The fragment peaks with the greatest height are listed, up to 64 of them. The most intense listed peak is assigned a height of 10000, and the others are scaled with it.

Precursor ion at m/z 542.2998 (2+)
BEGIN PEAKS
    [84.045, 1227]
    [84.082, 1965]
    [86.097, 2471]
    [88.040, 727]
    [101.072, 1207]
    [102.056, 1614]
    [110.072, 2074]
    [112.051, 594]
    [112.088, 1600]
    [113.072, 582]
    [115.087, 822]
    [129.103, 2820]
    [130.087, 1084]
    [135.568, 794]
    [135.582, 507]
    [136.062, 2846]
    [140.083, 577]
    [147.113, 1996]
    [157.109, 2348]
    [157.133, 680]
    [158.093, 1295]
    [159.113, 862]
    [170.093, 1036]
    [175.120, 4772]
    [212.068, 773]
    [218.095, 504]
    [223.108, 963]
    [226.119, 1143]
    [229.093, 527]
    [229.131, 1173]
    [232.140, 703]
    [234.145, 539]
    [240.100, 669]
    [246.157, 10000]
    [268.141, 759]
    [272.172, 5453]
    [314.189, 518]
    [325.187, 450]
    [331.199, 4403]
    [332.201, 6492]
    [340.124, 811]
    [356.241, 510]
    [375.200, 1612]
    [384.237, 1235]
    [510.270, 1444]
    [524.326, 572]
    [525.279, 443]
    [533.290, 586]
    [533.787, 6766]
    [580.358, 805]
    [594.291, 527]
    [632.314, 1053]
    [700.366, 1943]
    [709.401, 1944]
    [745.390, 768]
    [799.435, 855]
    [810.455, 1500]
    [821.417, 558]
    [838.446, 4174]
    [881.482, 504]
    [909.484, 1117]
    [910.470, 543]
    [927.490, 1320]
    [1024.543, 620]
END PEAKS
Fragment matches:
175.12 → y(1) +R
246.16 → y(2) +A
375.20 → y(3) +E
700.37 → y(6) +PVE
799.44 → y(7) +V
927.49 → y(8) +Q
384.24 → b(3) +RQV
580.36 → b(5) +PV
709.40 → b(6) +E
838.45 → b(7) +E
909.48 → b(8) +A
157.11 → y(1)-18
158.09 → y(1)-17
229.13 → y(2)-17
910.47 → y(8)-17
268.14 → b(2)-17
232.14 → b(4)-18(2+)
821.42 → b(7)-17
356.24 → a(3)
810.46 → a(7)
881.48 → a(8)
533.79 → prec-17(2+)
325.19 → internal QVP
84.05 → imm. E-18
101.07 → imm. Q
102.06 → imm. E
112.09 → imm. R-17
Best match: RQVPVEEAR (confident, 99%)
Mods: none
Chemical formula: C45H78N16O15
Calculated monoisotopic mass: 1082.5833 Da
Error: +1.7 ppm
Share of listed intensity explained: 51%
Backbone bonds with an ion: 7 of 8
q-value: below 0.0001
Neutral mass: 1082.585 Da
Residues whose order the peaks leave open: P4-V5

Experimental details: Sample organism: Homo sapiens. Urea denaturation and sonication, DTT reduction, iodoacetamide alkylation, LysC/trypsin overnight digestion, C18 StageTip cleanup; label-free LC-MS/MS on Orbitrap instruments. The sample: time: 1 h; method: label-free. Digested with trypsin. Fragmented by HCD.